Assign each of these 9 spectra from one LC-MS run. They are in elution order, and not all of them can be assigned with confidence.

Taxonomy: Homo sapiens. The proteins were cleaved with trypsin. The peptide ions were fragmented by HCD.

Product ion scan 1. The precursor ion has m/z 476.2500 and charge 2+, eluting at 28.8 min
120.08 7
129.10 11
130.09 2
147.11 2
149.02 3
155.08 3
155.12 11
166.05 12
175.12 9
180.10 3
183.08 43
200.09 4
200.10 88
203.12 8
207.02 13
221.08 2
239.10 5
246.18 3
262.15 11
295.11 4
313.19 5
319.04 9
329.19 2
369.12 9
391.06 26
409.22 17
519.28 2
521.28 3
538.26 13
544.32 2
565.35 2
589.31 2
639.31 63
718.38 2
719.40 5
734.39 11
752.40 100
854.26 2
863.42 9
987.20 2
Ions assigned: 175.12 [y1+ +R], 262.15 [y2+ +S], 409.22 [y3+ +F], 538.26 [y4+ +E], 639.31 [y5+ +T], 752.40 [y6+ +L], 200.10 [b2+ +AQ], 313.19 [b3+ +L], 734.39 [y6-H2O+], 863.42 [y7-NH3+], 183.08 [b2-NH3+], 120.08 [imm(F)]
Best hit: AQLTEFSR (confidence 99%)
Calculated mass: 950.4821 Da | Taxon: Homo sapiens | Residues the ladder does not order: A1-Q2

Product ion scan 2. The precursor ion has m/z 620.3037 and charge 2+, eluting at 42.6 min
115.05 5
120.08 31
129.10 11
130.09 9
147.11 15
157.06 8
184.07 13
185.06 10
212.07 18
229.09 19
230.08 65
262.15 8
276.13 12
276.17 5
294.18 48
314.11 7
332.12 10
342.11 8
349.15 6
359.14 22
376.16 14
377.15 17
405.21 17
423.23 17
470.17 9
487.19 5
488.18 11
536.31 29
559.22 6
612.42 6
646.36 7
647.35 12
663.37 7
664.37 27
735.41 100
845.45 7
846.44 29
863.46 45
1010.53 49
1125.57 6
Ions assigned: 147.11 [y1+ +K], 294.18 [y2+ +F], 423.23 [y3+ +E], 536.31 [y4+ +L], 664.37 [y5+ +Q], 735.41 [y6+ +A], 863.46 [y7+ +Q], 1010.53 [y8+ +F], 230.08 [b2+ +NN[Deamidated]], 377.15 [b3+ +F], 129.10 [y1-H2O+], 130.09 [y1-NH3+], 276.17 [y2-H2O+], 405.21 [y3-H2O+], 646.36 [y5-H2O+], 647.35 [y5-NH3+], 845.45 [y7-H2O+], 846.44 [y7-NH3+], 212.07 [b2-H2O+], 359.14 [b3-H2O+], 487.19 [b4-H2O+], 488.18 [b4-NH3+], 559.22 [b5-NH3+], 349.15 [a3+], 276.13 [int. FQ], 120.08 [imm(F)]
Best hit: NN[Deamidated]FQAQLEFK (confidence 75%); N[Deamidated]NFQAQLEFK (confidence 20%)
Too few site-determining ions to place the modification firmly.
Taxon: Homo sapiens

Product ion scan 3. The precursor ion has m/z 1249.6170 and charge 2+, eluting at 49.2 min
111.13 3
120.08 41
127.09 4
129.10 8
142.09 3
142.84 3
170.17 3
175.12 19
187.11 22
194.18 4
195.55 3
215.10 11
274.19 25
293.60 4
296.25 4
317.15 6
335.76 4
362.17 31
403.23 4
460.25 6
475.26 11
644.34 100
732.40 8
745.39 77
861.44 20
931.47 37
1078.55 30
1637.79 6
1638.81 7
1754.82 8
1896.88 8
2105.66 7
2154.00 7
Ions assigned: 175.12 [y1+ +R], 274.19 [y2+ +V], 403.23 [y3+ +E], 460.25 [y4+ +G], 644.34 [y6+ +PS], 745.39 [y7+ +T], 931.47 [y8+ +W], 1078.55 [y9+ +F], 1637.79 [y16+], 215.10 [b2+ +DV], 362.17 [b3+ +F], 475.26 [b4+ +I], 732.40 [b6+ +KE], 861.44 [b7+ +E], 187.11 [a2+], 120.08 [imm(F)], 1638.81 [y16+ isotope]
Best hit: DVFIKEEGSGSSALFWTPSGEVR (confidence 99%)
Calculated mass: 2497.2125 Da | Taxon: Homo sapiens | Residues the ladder does not order: D1-V2, K5-E6, G8-L14, P18-S19

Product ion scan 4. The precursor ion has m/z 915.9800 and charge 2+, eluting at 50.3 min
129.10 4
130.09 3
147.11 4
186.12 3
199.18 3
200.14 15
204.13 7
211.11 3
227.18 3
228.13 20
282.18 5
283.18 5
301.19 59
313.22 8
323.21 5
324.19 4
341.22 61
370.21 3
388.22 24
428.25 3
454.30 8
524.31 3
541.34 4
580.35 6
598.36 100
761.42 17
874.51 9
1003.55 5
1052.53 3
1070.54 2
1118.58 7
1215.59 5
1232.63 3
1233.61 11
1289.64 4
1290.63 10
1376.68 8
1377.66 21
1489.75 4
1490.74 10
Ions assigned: 147.11 [y1+ +K], 204.13 [y2+ +G], 301.19 [y3+ +P], 388.22 [y4+ +S], 761.42 [y7+ +YPL], 874.51 [y8+ +L], 1003.55 [y9+ +E], 1118.58 [y10+ +N[Deamidated]], 1290.63 [y12+ +GD], 1377.66 [y13+ +S], 1490.74 [y14+ +L], 228.13 [b2+ +NL], 341.22 [b3+ +L], 454.30 [b4+ +L], 541.34 [b5+ +S], 598.36 [b6+ +G], 1070.54 [b10+], 1233.61 [b11+ +Y], 129.10 [y1-H2O+], 130.09 [y1-NH3+], 186.12 [y2-H2O+], 283.18 [y3-H2O+], 370.21 [y4-H2O+], 211.11 [b2-NH3+], 323.21 [b3-H2O+], 324.19 [b3-NH3+], 524.31 [b5-NH3+], 580.35 [b6-H2O+], 1052.53 [b10-H2O+], 1215.59 [b11-H2O+], 200.14 [a2+], 313.22 [a3+], 199.18 [int. LL-CO], 227.18 [int. LL]
Best hit: NLLLSGDN[Deamidated]ELYPLSPGK (confidence 99%)
Calculated mass: 1829.9411 Da | Taxon: Homo sapiens | Residues the ladder does not order: N1-L2, P12-L13

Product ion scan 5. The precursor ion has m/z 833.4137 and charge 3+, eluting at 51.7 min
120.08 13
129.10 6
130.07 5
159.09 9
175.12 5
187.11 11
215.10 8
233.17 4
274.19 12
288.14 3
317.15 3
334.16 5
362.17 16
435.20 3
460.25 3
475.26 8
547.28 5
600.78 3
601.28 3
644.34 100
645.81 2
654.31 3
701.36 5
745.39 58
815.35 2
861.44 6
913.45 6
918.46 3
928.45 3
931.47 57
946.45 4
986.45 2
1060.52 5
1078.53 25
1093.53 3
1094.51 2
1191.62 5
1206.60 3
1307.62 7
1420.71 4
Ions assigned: 175.12 [y1+ +R], 274.19 [y2+ +V], 460.25 [y4+ +GE], 547.28 [y5+ +S], 644.34 [y6+ +P], 745.39 [y7+ +T], 931.47 [y8+ +W], 1078.53 [y9+ +F], 1191.62 [y10+ +L], 215.10 [b2+ +DV], 362.17 [b3+ +F], 475.26 [b4+ +I], 861.44 [b7+ +KEE], 918.46 [b8+ +G], 1307.62 [b13+], 654.31 [b13++], 1420.71 [b14+ +L], 913.45 [y8-H2O+], 1060.52 [y9-H2O+], 187.11 [a2+], 288.14 [int. WT], 334.16 [int. FW], 435.20 [int. FWT], 120.08 [imm(F)], 159.09 [imm(W)]
Best hit: DVFIKEEGSGSSALFWTPSGEVR (confidence 99%)
Calculated mass: 2497.2125 Da | Taxon: Homo sapiens | Residues the ladder does not order: D1-V2, K5-E7, S9-A13, G20-E21

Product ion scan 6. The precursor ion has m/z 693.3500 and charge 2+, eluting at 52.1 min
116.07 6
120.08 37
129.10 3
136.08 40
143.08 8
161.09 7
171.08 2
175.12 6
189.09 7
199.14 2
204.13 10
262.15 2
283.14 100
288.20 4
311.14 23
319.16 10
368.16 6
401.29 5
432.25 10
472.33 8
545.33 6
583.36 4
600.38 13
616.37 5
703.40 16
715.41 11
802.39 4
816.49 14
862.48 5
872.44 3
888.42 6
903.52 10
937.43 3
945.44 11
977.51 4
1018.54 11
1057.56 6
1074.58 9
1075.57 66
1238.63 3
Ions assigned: 204.13 [y2+ +GK], 319.16 [y3+ +D], 432.25 [y4+ +L], 545.33 [y5+ +L], 616.37 [y6+ +A], 703.40 [y7+ +S], 816.49 [y8+ +L], 903.52 [y9+ +S], 1018.54 [y10+ +N[Deamidated]], 1075.57 [y11+ +G], 1238.63 [y12+ +Y], 311.14 [b2+ +FY], 368.16 [b3+ +G], 129.10 [y1-H2O+], 1057.56 [y11-H2O+], 937.43 [b9-NH3+], 283.14 [a2+], 120.08 [imm(F)], 136.08 [imm(Y)]
Best hit: FYGN[Deamidated]SLSALLDGK (confidence 99%)
Calculated mass: 1384.6874 Da | Taxon: Homo sapiens | Residues the ladder does not order: G12-K13

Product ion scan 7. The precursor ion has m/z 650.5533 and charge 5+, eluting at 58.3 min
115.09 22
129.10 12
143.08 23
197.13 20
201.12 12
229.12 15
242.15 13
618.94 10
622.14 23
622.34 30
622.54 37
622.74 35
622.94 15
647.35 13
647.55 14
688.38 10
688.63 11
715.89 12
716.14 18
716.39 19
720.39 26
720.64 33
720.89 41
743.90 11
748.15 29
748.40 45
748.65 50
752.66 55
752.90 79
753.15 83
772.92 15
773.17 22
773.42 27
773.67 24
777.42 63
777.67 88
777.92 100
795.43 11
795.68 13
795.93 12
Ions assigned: 622.14 [y25^5], 143.08 [b2+ +AA], 242.15 [b3+ +V], 129.10 [y1-H2O+], 777.92 [y12-H2O++], 115.09 [a2+], 622.34 [y25^5 isotope], 622.54 [y25^5 2nd isotope], 622.74 [y25^5 3rd isotope]
Best hit: AAVEEDAYSRMKLVLRWYLSGFYKKPK (confidence 60%)

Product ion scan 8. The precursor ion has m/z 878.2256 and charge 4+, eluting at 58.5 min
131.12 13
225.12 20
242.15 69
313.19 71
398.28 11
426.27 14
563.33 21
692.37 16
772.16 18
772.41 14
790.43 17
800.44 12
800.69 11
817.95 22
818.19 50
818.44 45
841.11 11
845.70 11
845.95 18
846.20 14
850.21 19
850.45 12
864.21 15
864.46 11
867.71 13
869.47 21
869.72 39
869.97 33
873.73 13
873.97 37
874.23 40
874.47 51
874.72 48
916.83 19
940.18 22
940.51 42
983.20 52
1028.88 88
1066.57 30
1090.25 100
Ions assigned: 790.43 [y14++], 841.11 [y22+++], 940.18 [y25+++ +AIL], 983.20 [y26+++ +E], 1028.88 [y27+++ +H], 1066.57 [y28+++ +L], 1090.25 [y29+++ +A], 242.15 [b2+ +LQ], 313.19 [b3+ +A], 426.27 [b4+ +L], 563.33 [b5+ +H], 692.37 [b6+ +E], 845.95 [y15-H2O++], 225.12 [b2-NH3+], 398.28 [a4+], 873.73 [precursor-H2O++++], 873.97 [precursor-NH3++++], 874.23 [precursor-NH3++++ isotope], 874.47 [precursor-NH3++++ 2nd isotope], 874.72 [precursor-NH3++++ 3rd isotope], 940.51 [y25+++ isotope]
Best hit: LQALHEAILSIREAQQELHRHLSAMLSSTAR (confidence 60%)

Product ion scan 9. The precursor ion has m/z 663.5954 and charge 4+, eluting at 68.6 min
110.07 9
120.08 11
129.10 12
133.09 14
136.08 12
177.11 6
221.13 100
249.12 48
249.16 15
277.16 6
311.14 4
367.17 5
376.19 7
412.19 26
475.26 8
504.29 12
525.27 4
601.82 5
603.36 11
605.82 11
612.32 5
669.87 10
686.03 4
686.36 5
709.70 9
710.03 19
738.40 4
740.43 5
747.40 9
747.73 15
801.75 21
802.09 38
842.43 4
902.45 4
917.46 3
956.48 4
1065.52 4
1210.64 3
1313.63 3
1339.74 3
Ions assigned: 504.29 [y4+], 603.36 [y5+ +V], 740.43 [y6+ +H], 669.87 [y12++], 738.40 [y13++ +H], 686.03 [y18+++], 709.70 [y19+++ +A], 747.40 [y20+++ +I], 801.75 [y21+++ +Y], 249.12 [b2+ +TF], 412.19 [b3+ +Y], 525.27 [b4+ +I], 1313.63 [b11+], 956.48 [b17++], 129.10 [y1-H2O+], 221.13 [a2+], 249.16 [int. YI-CO], 277.16 [int. YI], 311.14 [int. FY], 110.07 [imm(H)], 120.08 [imm(F)], 136.08 [imm(Y)], 686.36 [y18+++ isotope], 710.03 [y19+++ isotope], 747.73 [y20+++ isotope], 802.09 [y21+++ isotope]
Best hit: TFYIAEQVSHHPPVSAFHVSNRK (confidence 90%)
Calculated mass: 2650.3405 Da | Taxon: Homo sapiens | Residues the ladder does not order: T1-F2, E6-H10, P12-F17, S20-K23